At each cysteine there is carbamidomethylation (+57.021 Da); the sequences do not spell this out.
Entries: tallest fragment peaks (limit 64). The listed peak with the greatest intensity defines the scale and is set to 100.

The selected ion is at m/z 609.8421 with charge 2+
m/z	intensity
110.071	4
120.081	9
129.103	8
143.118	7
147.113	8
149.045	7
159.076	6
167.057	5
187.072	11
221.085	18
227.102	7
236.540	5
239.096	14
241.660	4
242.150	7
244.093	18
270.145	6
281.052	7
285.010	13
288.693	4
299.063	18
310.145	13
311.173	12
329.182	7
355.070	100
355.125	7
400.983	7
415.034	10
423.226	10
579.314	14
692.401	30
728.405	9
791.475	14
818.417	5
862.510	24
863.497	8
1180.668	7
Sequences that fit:
  ADGLAVIGVLM[Dioxidation]K, high
Formula: C53H95N13O17S | Precursor mass error: +0.6 ppm | Explained intensity: 35% | Cleavages seen: 9 of 11 | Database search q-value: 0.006 | From protein: Carbonic anhydrase 1 (CA1, P00915)
Fragment annotation: y1-H2O 129.103, y1 147.113, a2 159.076, b2 187.072, internal GLA 242.150, b3 244.093, y2 310.145, y3 423.226, y5 579.314, y6 692.401, y7 791.475, y8 862.510

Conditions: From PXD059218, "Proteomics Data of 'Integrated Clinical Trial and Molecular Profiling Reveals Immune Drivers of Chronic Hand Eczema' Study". The sample originates from Homo sapiens. Recorded for this sample: material: skin. Enzymatic digestion was performed using trypsin. Acquisition: HCD on Orbitrap Exploris 480.